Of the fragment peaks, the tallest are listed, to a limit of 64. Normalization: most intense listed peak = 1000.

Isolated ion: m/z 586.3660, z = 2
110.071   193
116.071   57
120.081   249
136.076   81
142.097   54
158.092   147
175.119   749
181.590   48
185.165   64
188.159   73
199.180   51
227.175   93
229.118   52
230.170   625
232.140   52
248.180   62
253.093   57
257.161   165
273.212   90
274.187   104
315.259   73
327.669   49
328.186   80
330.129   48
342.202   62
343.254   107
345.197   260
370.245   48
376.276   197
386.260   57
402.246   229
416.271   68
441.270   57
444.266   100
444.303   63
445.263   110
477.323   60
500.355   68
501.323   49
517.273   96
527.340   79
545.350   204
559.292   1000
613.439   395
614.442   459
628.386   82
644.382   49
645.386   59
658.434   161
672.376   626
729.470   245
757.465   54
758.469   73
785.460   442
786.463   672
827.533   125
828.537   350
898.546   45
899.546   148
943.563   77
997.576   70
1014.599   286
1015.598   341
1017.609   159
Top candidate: (tmt)-DVDILIVR
Reliability: 99%
Also possible: n/a
Explained intensity: 47% | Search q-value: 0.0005 | Precursor neutral mass: 1170.717 Da
Ion assignments:
110.071   193 n/a
116.071   57 n/a
120.081   249 n/a
136.076   81 n/a
142.097   54 n/a
158.092   147 y1-NH3
175.119   749 y1
181.590   48 n/a
185.165   64 n/a
188.159   73 n/a
199.180   51 n/a
227.175   93 n/a
229.118   52 n/a
230.170   625 tag ion
232.140   52 n/a
248.180   62 n/a
253.093   57 n/a
257.161   165 y2-NH3
273.212   90 n/a
274.187   104 y2
315.259   73 n/a
327.669   49 n/a
328.186   80 int(VDI)
330.129   48 n/a
342.202   62 int(DIL)
343.254   107 n/a
345.197   260 b1
370.245   48 y3-NH3
376.276   197 n/a
386.260   57 n/a
402.246   229 n/a
416.271   68 a2
441.270   57 int(VDIL)
444.266   100 b2
444.303   63 n/a
445.263   110 n/a
477.323   60 n/a
500.355   68 y4
501.323   49 n/a
517.273   96 n/a
527.340   79 n/a
545.350   204 n/a
559.292   1000 b3
613.439   395 y5
614.442   459 n/a
628.386   82 n/a
644.382   49 a4
645.386   59 n/a
658.434   161 n/a
672.376   626 b4
729.470   245 n/a
757.465   54 a5
758.469   73 n/a
785.460   442 b5
786.463   672 n/a
827.533   125 y7
828.537   350 n/a
898.546   45 b6
899.546   148 n/a
943.563   77 n/a
997.576   70 n/a
1014.599   286 n/a
1015.598   341 n/a
1017.609   159 n/a

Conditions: The sample was sourced from Sus scrofa domesticus. The sample: material: lung tissue; tmt mix: control and hydrogen sulfide inhalation lung samples; fraction: fraction 4. The proteins were cleaved with trypsin. MS instrument: Orbitrap Fusion Lumos | fragmentation: HCD.